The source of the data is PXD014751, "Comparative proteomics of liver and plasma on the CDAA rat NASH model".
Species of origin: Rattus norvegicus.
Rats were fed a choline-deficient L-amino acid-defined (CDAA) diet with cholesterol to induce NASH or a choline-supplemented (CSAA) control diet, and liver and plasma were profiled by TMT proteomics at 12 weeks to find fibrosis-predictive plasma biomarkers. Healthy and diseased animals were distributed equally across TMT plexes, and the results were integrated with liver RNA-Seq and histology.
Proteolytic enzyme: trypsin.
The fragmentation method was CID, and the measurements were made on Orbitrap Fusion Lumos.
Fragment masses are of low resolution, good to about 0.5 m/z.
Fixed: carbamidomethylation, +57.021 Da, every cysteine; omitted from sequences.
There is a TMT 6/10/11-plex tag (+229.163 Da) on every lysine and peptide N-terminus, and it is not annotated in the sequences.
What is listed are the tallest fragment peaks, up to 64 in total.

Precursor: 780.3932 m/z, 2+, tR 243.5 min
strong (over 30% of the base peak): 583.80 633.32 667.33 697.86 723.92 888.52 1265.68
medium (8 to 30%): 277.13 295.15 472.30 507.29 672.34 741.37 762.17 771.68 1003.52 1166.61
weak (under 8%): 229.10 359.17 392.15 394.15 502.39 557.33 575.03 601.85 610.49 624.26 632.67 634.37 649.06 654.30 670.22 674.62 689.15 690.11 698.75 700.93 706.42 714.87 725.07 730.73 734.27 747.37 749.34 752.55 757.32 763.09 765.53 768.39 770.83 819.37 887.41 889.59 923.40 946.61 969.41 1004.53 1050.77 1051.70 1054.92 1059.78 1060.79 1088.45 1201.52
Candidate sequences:
1. ELPTAFDYVEF: 99%
Modified residues: only the fixed ones
Monoisotopic mass: 1558.7758 Da
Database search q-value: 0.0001
Termini: one end was not made by the enzyme
Order taken from the database: P3-A5, E10-F11
Matched peaks:
295.15: y2
394.15: y3
557.33: y4
672.34: y5
819.37: y6
1088.45: y9
1201.52: y10
359.17: b1
472.30: b2
741.37: b5
888.52: b6
1003.52: b7
1166.61: b8
1265.68: b9
277.13: y2-H2O
654.30: y5-H2O
771.68: precursor-H2O^2
889.59: b6+i
1004.53: b7+i